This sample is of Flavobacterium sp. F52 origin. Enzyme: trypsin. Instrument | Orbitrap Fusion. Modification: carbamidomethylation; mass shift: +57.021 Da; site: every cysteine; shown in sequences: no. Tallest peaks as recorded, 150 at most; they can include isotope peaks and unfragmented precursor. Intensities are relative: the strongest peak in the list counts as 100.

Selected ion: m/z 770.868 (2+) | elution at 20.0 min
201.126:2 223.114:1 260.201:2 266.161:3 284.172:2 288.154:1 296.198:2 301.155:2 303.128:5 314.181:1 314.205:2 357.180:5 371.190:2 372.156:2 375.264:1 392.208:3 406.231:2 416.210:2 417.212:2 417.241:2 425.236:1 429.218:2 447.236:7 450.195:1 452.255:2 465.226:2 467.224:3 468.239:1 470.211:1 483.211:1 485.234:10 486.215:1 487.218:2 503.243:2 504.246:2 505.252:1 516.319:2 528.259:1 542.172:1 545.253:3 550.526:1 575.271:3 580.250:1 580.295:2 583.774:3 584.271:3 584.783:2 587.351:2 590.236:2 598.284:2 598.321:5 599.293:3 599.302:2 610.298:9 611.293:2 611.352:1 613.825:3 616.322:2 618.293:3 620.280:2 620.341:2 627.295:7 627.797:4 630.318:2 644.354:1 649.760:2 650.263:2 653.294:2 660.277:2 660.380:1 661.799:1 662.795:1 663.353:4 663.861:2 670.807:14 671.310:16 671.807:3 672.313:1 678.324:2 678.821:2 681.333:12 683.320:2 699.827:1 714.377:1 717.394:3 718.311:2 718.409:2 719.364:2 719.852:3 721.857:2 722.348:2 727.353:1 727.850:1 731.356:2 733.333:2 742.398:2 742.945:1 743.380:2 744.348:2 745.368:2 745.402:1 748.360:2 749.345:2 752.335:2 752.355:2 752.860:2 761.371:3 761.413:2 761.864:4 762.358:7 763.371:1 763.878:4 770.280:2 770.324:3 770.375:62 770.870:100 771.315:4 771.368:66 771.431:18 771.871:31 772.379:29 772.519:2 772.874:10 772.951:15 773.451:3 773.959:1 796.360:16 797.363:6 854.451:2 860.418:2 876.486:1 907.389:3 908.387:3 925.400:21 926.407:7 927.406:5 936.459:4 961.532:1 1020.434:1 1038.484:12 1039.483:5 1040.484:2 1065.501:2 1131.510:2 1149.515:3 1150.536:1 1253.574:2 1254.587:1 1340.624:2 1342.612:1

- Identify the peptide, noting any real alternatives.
  SISSQIEN(+0.98)AYYHK
ID confidence: 99%

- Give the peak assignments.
  201.126 -> b2; 266.161 -> y2-H2O; 284.172 -> y2; 288.154 -> b3; 303.128 -> SSQ internal; 357.180 -> b4-H2O; 371.190 -> QIE internal; 416.210 -> ISSQ internal; 447.236 -> y3; 485.234 -> b5-H2O; 486.215 -> b5-NH3; 503.243 -> b5; 575.271 -> y9-NH3++; 583.774 -> y9++; 584.271 -> y9++ iso1; 598.321 -> b6-H2O; 599.302 -> b6-NH3; 610.298 -> y4; 616.322 -> b6; 618.293 -> y10-H2O++; 627.295 -> y10++; 627.797 -> y10++ iso1; 661.799 -> y11-H2O++; 670.807 -> y11++; 671.310 -> y11++ iso1; 671.807 -> y11++ iso2; 672.313 -> y11++ iso3; 681.333 -> y5; 727.353 -> y12++; 727.850 -> y12++ iso1; 745.368 -> b7; 761.864 -> p-H2O++; 762.358 -> p-NH3++; 770.870 -> p++; 771.368 -> p++ iso1; 771.871 -> p++ iso2; 772.379 -> p++ iso3; 796.360 -> y6; 797.363 -> y6 iso1; 907.389 -> y7-H2O; 908.387 -> y7-NH3; 925.400 -> y7; 926.407 -> y7 iso1; 927.406 -> y7 iso2; 1038.484 -> y8; 1039.483 -> y8 iso1; 1040.484 -> y8 iso2; 1149.515 -> y9-NH3; 1253.574 -> y10; 1254.587 -> y10 iso1; 1340.624 -> y11